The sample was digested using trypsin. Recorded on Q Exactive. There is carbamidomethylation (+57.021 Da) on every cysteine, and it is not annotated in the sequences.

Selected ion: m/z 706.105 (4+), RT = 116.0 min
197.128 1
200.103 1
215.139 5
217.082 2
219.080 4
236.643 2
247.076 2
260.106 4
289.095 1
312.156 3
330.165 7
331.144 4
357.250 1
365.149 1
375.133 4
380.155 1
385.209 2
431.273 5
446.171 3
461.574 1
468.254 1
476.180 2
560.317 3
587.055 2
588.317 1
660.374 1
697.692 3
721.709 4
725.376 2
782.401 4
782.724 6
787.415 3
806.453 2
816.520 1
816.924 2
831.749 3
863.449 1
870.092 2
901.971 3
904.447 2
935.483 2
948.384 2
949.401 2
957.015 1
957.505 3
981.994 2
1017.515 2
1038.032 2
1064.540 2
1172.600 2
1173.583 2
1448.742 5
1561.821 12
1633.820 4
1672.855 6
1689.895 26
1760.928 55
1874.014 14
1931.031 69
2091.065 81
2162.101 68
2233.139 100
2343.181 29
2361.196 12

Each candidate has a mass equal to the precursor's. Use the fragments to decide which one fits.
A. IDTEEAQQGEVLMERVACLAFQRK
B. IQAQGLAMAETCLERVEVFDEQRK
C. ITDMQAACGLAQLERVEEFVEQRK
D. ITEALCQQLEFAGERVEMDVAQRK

C fits best.

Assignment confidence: 99%
Fragment ions:
y3 +QRK 431.273
y4 +E 560.317
y6 +FV 806.453
y7²⁺ +E 468.254
y8 +E 1064.540
y11 +ERV 1448.742
y12 +L 1561.821
y13 +Q 1689.895
y14 +A 1760.928
y15 +L 1874.014
y16 +G 1931.031
y17 +C 2091.065
y17³⁺ 697.692
y18 +A 2162.101
y19 +A 2233.139
y20 +Q 2361.196
b2 +IT 215.139
b3 +D 330.165
b9 948.384
y13-NH3 1672.855
y16-H2O²⁺ 957.015
y16-NH3²⁺ 957.505
y20-H2O 2343.181
y20-NH3²⁺ 1172.600
b2-H2O 197.128
b3-H2O 312.156
internal QA 200.103
internal TD 217.082
internal DM-CO 219.080
internal DM 247.076
internal MQ 260.106
internal ACG 289.095
internal MQA 331.144
internal DMQ 375.133
internal DMQA 446.171
internal TDMQ 476.180